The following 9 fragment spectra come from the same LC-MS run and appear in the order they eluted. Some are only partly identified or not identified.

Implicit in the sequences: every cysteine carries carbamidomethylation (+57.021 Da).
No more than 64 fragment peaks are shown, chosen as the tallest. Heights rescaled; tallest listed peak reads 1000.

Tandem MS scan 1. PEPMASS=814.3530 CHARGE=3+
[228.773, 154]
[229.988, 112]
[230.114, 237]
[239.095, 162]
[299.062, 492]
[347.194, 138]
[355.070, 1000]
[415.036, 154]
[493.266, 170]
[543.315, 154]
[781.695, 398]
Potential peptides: {"TQEQNKDS[Phospho]DSQNGKQEPVAEK via the M+1 peak": "25%", "TQEQNKDSDS[Phospho]QNGKQEPVAEK via the M+1 peak": "20%", "TQEQNKDS[Phospho]DSQN[Deamidated]GKQEPVAEK": "10%"}
Identified fragments (best match):
[228.773, 154] (unknown)
[229.988, 112] (unknown)
[230.114, 237] (b2)
[239.095, 162] (unknown)
[299.062, 492] (unknown)
[347.194, 138] (y3)
[355.070, 1000] (unknown)
[415.036, 154] (unknown)
[493.266, 170] (y9^2+)
[543.315, 154] (y5)
[781.695, 398] (unknown)

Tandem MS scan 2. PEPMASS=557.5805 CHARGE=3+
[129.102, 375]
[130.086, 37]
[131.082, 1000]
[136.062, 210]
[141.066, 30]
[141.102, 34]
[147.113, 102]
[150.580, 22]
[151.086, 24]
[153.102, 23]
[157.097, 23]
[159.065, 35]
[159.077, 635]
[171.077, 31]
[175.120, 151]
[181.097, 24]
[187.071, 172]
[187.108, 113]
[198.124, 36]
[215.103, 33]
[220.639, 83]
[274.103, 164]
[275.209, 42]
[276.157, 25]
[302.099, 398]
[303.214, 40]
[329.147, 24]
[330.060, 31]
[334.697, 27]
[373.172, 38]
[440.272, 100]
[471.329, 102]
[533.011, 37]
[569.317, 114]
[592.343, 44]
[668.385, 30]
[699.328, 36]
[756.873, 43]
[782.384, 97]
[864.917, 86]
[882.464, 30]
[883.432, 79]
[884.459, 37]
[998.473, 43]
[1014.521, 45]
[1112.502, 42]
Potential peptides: {"SADADVNDTGSS[Phospho]PVKK": "80%", "SADADVNDTGS[Phospho]SPVKK": "15%"}
From protein: High mobility group protein hmg-12 (hmg-12, G5EDQ2)
Identified fragments (best match):
[129.102, 375] (y1-18)
[130.086, 37] (y1-17)
[131.082, 1000] (a2)
[136.062, 210] (unknown)
[141.066, 30] (b2-18)
[141.102, 34] (unknown)
[147.113, 102] (y1)
[150.580, 22] (unknown)
[151.086, 24] (unknown)
[153.102, 23] (unknown)
[157.097, 23] (unknown)
[159.065, 35] (unknown)
[159.077, 635] (b2)
[171.077, 31] (unknown)
[175.120, 151] (unknown)
[181.097, 24] (unknown)
[187.071, 172] (internal-AD)
[187.108, 113] (internal-DV-28)
[198.124, 36] (unknown)
[215.103, 33] (internal-DV)
[220.639, 83] (unknown)
[274.103, 164] (b3)
[275.209, 42] (y2)
[276.157, 25] (unknown)
[302.099, 398] (internal-DAD)
[303.214, 40] (unknown)
[329.147, 24] (internal-DVN)
[330.060, 31] (unknown)
[334.697, 27] (unknown)
[373.172, 38] (unknown)
[440.272, 100] (unknown)
[471.329, 102] (y4)
[533.011, 37] (unknown)
[569.317, 114] (unknown)
[592.343, 44] (unknown)
[668.385, 30] (unknown)
[699.328, 36] (y13^2+)
[756.873, 43] (unknown)
[782.384, 97] (y7)
[864.917, 86] (unknown)
[882.464, 30] (unknown)
[883.432, 79] (y8)
[884.459, 37] (unknown)
[998.473, 43] (y9)
[1014.521, 45] (y10-98)
[1112.502, 42] (y10)

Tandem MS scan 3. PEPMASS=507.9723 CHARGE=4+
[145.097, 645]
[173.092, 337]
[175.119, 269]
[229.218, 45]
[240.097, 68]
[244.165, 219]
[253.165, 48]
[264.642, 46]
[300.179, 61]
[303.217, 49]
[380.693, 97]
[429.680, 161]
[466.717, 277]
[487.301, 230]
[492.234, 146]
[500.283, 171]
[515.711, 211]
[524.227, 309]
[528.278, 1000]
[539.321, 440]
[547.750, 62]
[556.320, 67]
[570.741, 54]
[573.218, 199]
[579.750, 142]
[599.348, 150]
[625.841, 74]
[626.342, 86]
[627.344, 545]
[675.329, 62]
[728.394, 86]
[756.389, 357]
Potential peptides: {"LREEVEQN[Deamidated]GDGM[Oxidation]S[Phospho]PSKR": "85%"}
Precursor mass error: -0.9 ppm
From protein: WD_REPEATS_REGION domain-containing protein (CELE_K05C4.5, Q9XUU8)
Identified fragments:
[145.097, 645] (unknown)
[173.092, 337] (unknown)
[175.119, 269] (y1)
[229.218, 45] (unknown)
[240.097, 68] (unknown)
[244.165, 219] (unknown)
[253.165, 48] (b2-17)
[264.642, 46] (b4^2+)
[300.179, 61] (unknown)
[303.217, 49] (y2)
[380.693, 97] (y7-98^2+)
[429.680, 161] (y7^2+)
[466.717, 277] (y9-98^2+)
[487.301, 230] (y4)
[492.234, 146] (unknown)
[500.283, 171] (a4)
[515.711, 211] (y9^2+)
[524.227, 309] (y10-98^2+)
[528.278, 1000] (b4)
[539.321, 440] (unknown)
[547.750, 62] (unknown)
[556.320, 67] (y5-98)
[570.741, 54] (unknown)
[573.218, 199] (y10^2+)
[579.750, 142] (unknown)
[599.348, 150] (a5)
[625.841, 74] (unknown)
[626.342, 86] (unknown)
[627.344, 545] (b5)
[675.329, 62] (unknown)
[728.394, 86] (a6)
[756.389, 357] (b6)

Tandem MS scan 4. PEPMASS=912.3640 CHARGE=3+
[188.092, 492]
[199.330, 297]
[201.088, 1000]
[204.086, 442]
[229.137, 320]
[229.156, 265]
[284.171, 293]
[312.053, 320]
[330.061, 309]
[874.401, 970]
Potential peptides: {"AELNGHVS[Phospho]PSNSDDNNESSSNSQHK via the M+1 peak": "25%", "AELN[Deamidated]GHVS[Phospho]PSNSDDNNESSSNSQHK": "10%", "AELNGHVSPS[Phospho]NSDDNNESSSNSQHK via the M+1 peak": "10%", "AELNGHVSPSNS[Phospho]DDNNESSSNSQHK via the M+1 peak": "10%"}
Identified fragments (best match):
[188.092, 492] (unknown)
[199.330, 297] (unknown)
[201.088, 1000] (b2)
[204.086, 442] (unknown)
[229.137, 320] (unknown)
[229.156, 265] (unknown)
[284.171, 293] (y2)
[312.053, 320] (unknown)
[330.061, 309] (unknown)
[874.401, 970] (y8)

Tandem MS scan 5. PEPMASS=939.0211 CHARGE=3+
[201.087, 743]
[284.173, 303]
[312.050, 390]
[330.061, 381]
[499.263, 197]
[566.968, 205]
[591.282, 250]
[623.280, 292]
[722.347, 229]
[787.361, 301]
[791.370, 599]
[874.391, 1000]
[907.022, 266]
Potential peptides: {"AELN[Deamidated]GHVS[Phospho]PS[Phospho]NSDDNNESSSNSQHK": "90%"}
Precursor mass error: +0.4 ppm
From protein: La-related protein 1 (larp-1, D5MCN2)
Identified fragments:
[201.087, 743] (b2)
[284.173, 303] (y2)
[312.050, 390] (unknown)
[330.061, 381] (unknown)
[499.263, 197] (y4)
[566.968, 205] (unknown)
[591.282, 250] (unknown)
[623.280, 292] (b6)
[722.347, 229] (b7)
[787.361, 301] (y7)
[791.370, 599] (b8-98)
[874.391, 1000] (y8)
[907.022, 266] (unknown)

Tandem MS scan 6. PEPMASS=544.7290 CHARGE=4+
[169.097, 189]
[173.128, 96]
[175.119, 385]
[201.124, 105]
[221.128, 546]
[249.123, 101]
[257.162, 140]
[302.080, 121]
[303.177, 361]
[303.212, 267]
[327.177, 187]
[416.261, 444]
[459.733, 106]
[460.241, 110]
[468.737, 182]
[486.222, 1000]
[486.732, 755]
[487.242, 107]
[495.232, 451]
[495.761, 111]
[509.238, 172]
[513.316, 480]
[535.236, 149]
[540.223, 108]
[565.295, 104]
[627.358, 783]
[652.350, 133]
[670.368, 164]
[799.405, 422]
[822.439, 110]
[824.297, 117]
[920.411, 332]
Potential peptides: {"QNS[Phospho]SGRDDYHHGN[Deamidated]GGPLQR": "90%"}
Precursor mass error: -0.5 ppm
From protein: RRM domain-containing protein (CELE_H05C05.1, H2L0A8)
Identified fragments:
[169.097, 189] (unknown)
[173.128, 96] (unknown)
[175.119, 385] (y1)
[201.124, 105] (unknown)
[221.128, 546] (unknown)
[249.123, 101] (unknown)
[257.162, 140] (y4^2+)
[302.080, 121] (unknown)
[303.177, 361] (y2)
[303.212, 267] (unknown)
[327.177, 187] (unknown)
[416.261, 444] (y3)
[459.733, 106] (unknown)
[460.241, 110] (unknown)
[468.737, 182] (y9^2+)
[486.222, 1000] (unknown)
[486.732, 755] (unknown)
[487.242, 107] (unknown)
[495.232, 451] (unknown)
[495.761, 111] (unknown)
[509.238, 172] (unknown)
[513.316, 480] (y4)
[535.236, 149] (unknown)
[540.223, 108] (p-18^4+)
[565.295, 104] (unknown)
[627.358, 783] (y6)
[652.350, 133] (unknown)
[670.368, 164] (unknown)
[799.405, 422] (y8)
[822.439, 110] (unknown)
[824.297, 117] (unknown)
[920.411, 332] (unknown)

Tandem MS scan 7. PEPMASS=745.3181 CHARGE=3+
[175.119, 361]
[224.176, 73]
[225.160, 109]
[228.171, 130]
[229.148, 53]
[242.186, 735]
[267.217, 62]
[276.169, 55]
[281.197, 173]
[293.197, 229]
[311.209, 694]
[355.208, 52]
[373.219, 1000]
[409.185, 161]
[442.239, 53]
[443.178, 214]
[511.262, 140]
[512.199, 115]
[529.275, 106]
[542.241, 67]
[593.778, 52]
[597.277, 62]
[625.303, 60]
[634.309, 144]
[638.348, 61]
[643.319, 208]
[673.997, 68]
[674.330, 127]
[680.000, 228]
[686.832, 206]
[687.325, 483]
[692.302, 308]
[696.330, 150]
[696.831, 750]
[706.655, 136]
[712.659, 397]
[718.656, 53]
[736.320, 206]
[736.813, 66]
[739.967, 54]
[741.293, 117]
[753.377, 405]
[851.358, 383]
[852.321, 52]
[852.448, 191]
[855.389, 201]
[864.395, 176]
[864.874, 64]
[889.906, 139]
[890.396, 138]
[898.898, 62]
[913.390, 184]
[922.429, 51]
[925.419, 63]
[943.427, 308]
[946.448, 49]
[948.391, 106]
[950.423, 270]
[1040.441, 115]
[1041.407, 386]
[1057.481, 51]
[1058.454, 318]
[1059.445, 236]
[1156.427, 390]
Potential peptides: {"KLS[Phospho]PTEDVKN[Deamidated]GNENS[Phospho]SPTR": "90%"}
Precursor mass error: +1.1 ppm
From protein: Kinesin motor domain-containing protein (klp-4, Q8MQ20)
Identified fragments:
[175.119, 361] (y1)
[224.176, 73] (b2-18)
[225.160, 109] (b2-17)
[228.171, 130] (internal-VK)
[229.148, 53] (unknown)
[242.186, 735] (b2)
[267.217, 62] (unknown)
[276.169, 55] (y2)
[281.197, 173] (unknown)
[293.197, 229] (unknown)
[311.209, 694] (b3-98)
[355.208, 52] (y3-18)
[373.219, 1000] (y3)
[409.185, 161] (b3)
[442.239, 53] (y4-18)
[443.178, 214] (internal-PTED)
[511.262, 140] (unknown)
[512.199, 115] (y9-18^2+)
[529.275, 106] (y5-98)
[542.241, 67] (unknown)
[593.778, 52] (y11-98^2+)
[597.277, 62] (b10^2+)
[625.303, 60] (unknown)
[634.309, 144] (unknown)
[638.348, 61] (b6-98)
[643.319, 208] (y6-98)
[673.997, 68] (unknown)
[674.330, 127] (unknown)
[680.000, 228] (unknown)
[686.832, 206] (unknown)
[687.325, 483] (unknown)
[692.302, 308] (y12^2+)
[696.330, 150] (unknown)
[696.831, 750] (unknown)
[706.655, 136] (unknown)
[712.659, 397] (p-98^3+)
[718.656, 53] (unknown)
[736.320, 206] (b6)
[736.813, 66] (unknown)
[739.967, 54] (unknown)
[741.293, 117] (y6)
[753.377, 405] (b7-98)
[851.358, 383] (b7)
[852.321, 52] (y7-18)
[852.448, 191] (b8-98)
[855.389, 201] (unknown)
[864.395, 176] (y16-98^2+)
[864.874, 64] (unknown)
[889.906, 139] (unknown)
[890.396, 138] (unknown)
[898.898, 62] (unknown)
[913.390, 184] (y16^2+)
[922.429, 51] (a8)
[925.419, 63] (unknown)
[943.427, 308] (y9-98)
[946.448, 49] (unknown)
[948.391, 106] (unknown)
[950.423, 270] (b8)
[1040.441, 115] (unknown)
[1041.407, 386] (y9)
[1057.481, 51] (unknown)
[1058.454, 318] (y10-98)
[1059.445, 236] (unknown)
[1156.427, 390] (y10)

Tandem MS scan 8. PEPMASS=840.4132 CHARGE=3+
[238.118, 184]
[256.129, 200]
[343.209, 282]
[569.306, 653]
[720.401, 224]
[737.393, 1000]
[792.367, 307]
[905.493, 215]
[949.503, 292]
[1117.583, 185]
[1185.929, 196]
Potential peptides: {"GTAPSKPAPAAPASAATS[Phospho]PAPAPEAPR": "45%", "GTAPSKPAPAAPASAAT[Phospho]SPAPAPEAPR": "10%"}
Identified fragments (best match):
[238.118, 184] (internal-APS-18)
[256.129, 200] (internal-APS)
[343.209, 282] (y3)
[569.306, 653] (y5)
[720.401, 224] (unknown)
[737.393, 1000] (y7)
[792.367, 307] (unknown)
[905.493, 215] (y9)
[949.503, 292] (b11)
[1117.583, 185] (b13)
[1185.929, 196] (unknown)

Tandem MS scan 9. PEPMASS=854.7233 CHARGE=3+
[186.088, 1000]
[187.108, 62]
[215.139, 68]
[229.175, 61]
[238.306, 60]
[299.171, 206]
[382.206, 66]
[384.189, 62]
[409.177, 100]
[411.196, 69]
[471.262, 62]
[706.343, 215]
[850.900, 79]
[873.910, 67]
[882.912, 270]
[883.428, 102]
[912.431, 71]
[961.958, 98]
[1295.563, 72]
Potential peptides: {"GQITAAGTPTGTLNGHGPGS[Phospho]PSIM[Oxidation]DK via the M+1 peak": "20%", "GQITAAGT[Phospho]PTGTLNGHGPGSPSIM[Oxidation]DK via the M+1 peak": "20%", "GQITAAGT[Phospho]PTGTLN[Deamidated]GHGPGSPSIM[Oxidation]DK": "10%", "GQITAAGTPT[Phospho]GTLNGHGPGSPSIM[Oxidation]DK via the M+1 peak": "5%"}
Identified fragments (best match):
[186.088, 1000] (b2)
[187.108, 62] (unknown)
[215.139, 68] (internal-IT)
[229.175, 61] (unknown)
[238.306, 60] (unknown)
[299.171, 206] (b3)
[382.206, 66] (b4-18)
[384.189, 62] (unknown)
[409.177, 100] (y3)
[411.196, 69] (unknown)
[471.262, 62] (b5)
[706.343, 215] (y6)
[850.900, 79] (unknown)
[873.910, 67] (unknown)
[882.912, 270] (unknown)
[883.428, 102] (unknown)
[912.431, 71] (unknown)
[961.958, 98] (unknown)
[1295.563, 72] (unknown)

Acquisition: The sample derives from Caenorhabditis elegans. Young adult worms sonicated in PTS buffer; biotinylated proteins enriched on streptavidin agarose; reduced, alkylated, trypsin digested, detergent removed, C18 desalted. Experimental condition: material: whole animals, neuronal proteins labelled by TurboID; genotype: pkc-1(nj3) loss of function; pan-neuronal TurboID; time: young adult; extract: streptavidin-enriched proteins, phosphopeptides. For digestion, trypsin was used. Instrument = Q Exactive HF; fragmentation = HCD.